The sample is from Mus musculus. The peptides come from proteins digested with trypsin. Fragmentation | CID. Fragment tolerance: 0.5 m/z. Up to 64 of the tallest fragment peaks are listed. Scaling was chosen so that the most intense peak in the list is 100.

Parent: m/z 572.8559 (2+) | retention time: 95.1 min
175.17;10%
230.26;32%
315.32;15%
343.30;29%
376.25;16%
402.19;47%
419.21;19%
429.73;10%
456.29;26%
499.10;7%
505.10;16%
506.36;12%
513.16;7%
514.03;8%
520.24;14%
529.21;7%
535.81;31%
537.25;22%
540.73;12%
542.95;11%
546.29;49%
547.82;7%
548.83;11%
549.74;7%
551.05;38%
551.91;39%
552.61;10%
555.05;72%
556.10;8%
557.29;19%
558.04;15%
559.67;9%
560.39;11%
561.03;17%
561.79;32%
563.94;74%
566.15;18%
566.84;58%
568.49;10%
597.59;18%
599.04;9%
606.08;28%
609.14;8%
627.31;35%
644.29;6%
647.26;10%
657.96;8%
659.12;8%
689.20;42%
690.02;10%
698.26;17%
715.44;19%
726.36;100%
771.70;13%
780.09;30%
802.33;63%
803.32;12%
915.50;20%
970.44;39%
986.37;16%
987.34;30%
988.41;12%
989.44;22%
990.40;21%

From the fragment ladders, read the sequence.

In neutral form, the 2+ precursor at m/z 572.8559 has a mass of 1143.697 Da.

y fragments, read from the C-terminus, starting with one water and one proton (19.018):
y1 175.17: +156.15 = R
y3 419.21: +244.04 = a mass that would fit D + E, or F + P, or L/I + M, or M(+15.99) + P
y? 689.20: +269.99 = a mass that would fit N + R
y? 802.33: +113.13 = L/I
Subtract the last y ion from the whole peptide (MH+): 342.37 = L/I with the terminal +229.16

Reading the b ions from the N-terminus, with a proton (1.007) as the start:
b1 343.30: +342.29 = L/I with the terminal +229.16
b2 456.29: +112.99 = L/I
b3 513.16: +56.87 = G
b4 627.31: +114.15 = N
b5 726.36: +99.05 = V
b7 970.44: +244.08 = a mass that would fit D + E, or F + P, or L/I + M, or M(+15.99) + P
Taking water and the last b ion from MH+ leaves 156.25 = R

So far the sequence reads [TMT6plex]-LLGNV(244.08 Da)R, with masses in place of the unread parts. Any L could be I.

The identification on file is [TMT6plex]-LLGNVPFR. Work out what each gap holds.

PF weighs 244.121, for the gap of 244.08.
The peptide's calculated mass is 1143.697 Da.

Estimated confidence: good, 95%
Ion assignments: 175.17 (y1); 419.21 (y3); 689.20 (y6); 802.33 (y7); 343.30 (b1); 456.29 (b2); 513.16 (b3); 627.31 (b4); 726.36 (b5); 970.44 (b7); 609.14 (b4-H2O); 315.32 (a1); 402.19 (y7^2 or y3-NH3); 563.94 (precursor-H2O^2); 690.02 (y6 M+1); 803.32 (y7 M+1)